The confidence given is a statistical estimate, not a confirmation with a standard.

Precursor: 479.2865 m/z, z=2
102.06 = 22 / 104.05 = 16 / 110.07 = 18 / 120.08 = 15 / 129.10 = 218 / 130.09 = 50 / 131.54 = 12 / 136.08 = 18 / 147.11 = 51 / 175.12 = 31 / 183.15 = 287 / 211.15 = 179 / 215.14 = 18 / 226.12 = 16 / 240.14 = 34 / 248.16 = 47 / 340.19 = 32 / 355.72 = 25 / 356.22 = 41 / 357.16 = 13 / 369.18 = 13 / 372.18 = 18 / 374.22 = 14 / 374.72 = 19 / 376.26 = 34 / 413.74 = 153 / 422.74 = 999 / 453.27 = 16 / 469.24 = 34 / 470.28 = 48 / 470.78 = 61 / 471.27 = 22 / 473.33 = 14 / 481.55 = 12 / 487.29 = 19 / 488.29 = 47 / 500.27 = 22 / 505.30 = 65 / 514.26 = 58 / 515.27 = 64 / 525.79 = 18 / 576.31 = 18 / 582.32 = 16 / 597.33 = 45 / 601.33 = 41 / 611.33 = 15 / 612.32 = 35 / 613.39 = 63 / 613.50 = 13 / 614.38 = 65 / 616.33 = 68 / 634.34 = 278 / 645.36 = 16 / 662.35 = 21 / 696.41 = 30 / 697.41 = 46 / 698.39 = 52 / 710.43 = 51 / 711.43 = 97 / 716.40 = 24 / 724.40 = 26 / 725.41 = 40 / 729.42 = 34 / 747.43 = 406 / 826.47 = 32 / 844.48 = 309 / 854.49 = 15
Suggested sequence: LPLEEKTK
Confidence in the match: 99%
Theoretical neutral mass: 956.5542 Da
Error: +4.4 ppm
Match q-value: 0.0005
Observed mass: 956.558 Da
Peak identities:
422.74  y7++
747.43  y6
844.48  y7
183.15  a2
634.34  y5
129.10  y1-H2O
211.15  b2
413.74  y7-H2O++
616.33  y5-H2O
505.30  y4
470.78  parent-NH3++
147.11  y1
130.09  y1-NH3
470.28  parent-H2O++
248.16  y2
597.33  internal PLEEK
376.26  y3
469.24  internal PLEE
729.42  y6-H2O
826.47  y7-H2O
340.19  internal PLE
102.06  imm E
500.27  internal LEEK
487.29  y4-H2O
372.18  internal LEE
582.32  b5
453.27  b4
374.22  y6++

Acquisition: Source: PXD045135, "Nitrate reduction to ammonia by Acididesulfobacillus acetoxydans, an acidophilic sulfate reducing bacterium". In terms of species, the sample is from Acididesulfobacillus acetoxydans. Sample details: strain: DSM 29876; material: cells; medium: anoxic basal medium with glycerol and yeast extract; time: mid-exponential phase; treatment: sulfate as electron acceptor (20 mM sulfate). Digestion was done with trypsin. MS instrument: Orbitrap Exploris 480 | fragmentation: HCD.